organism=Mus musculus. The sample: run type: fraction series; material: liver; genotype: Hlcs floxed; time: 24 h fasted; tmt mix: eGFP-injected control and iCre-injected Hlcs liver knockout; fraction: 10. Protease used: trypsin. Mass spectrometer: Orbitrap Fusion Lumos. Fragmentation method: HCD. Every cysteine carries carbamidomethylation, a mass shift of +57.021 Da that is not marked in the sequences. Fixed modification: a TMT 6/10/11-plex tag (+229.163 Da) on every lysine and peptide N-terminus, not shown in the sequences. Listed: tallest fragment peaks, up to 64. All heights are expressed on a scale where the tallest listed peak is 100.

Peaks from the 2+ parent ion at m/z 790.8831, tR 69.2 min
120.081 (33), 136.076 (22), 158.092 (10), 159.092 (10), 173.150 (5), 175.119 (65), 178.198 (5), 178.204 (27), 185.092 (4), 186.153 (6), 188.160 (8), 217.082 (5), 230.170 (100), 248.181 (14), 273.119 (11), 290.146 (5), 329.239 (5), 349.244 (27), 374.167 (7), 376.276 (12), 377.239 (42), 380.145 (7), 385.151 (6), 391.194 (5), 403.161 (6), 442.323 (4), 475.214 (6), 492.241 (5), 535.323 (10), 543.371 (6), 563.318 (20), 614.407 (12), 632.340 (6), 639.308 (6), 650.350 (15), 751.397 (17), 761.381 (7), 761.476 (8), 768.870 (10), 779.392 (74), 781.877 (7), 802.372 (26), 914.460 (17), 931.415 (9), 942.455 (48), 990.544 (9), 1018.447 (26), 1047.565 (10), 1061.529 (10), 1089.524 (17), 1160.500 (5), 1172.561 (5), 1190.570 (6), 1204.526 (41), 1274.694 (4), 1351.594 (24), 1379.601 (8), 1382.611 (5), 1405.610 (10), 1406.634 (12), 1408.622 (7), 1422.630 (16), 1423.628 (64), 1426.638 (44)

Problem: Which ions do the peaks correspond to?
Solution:
175.119 y1 +R
290.146 y2 +D
391.194 y3 +T
492.241 y4 +T
639.308 y5 +F
802.372 y6 +Y
931.415 y7 +E
1018.447 y8 +S
1204.526 y9 +W
377.239 b1 +F
563.318 b2 +W
650.350 b3 +S
779.392 b4 +E
942.455 b5 +Y
1089.524 b6 +F
1190.570 b7 +T
1406.634 b9 +TD
158.092 y1-NH3
273.119 y2-NH3
374.167 y3-NH3
475.214 y4-NH3
632.340 b3-H2O
761.381 b4-H2O
1172.561 b7-H2O
349.244 a1
535.323 a2
751.397 a4
914.460 a5
1061.529 a6
781.877 prec-H2O++
217.082 int. SE
380.145 int. SEY
385.151 int. WSE-H2O
403.161 int. WSE
120.081 Imm-F
136.076 Imm-Y
159.092 Imm-W
230.170 intact tag

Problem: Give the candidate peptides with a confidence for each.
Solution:
1. FWSEYFTTDR (99%)

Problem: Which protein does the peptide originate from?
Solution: Arylacetamide deacetylase (Aadac, Q99PG0), residues 248 to 257.

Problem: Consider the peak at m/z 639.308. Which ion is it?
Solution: It is y5 at m/z 639.308: the last 5 residues (FTTDR), charge 1+.

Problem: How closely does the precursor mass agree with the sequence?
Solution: m/z (calc) = 790.8828; error = +0.4 ppm.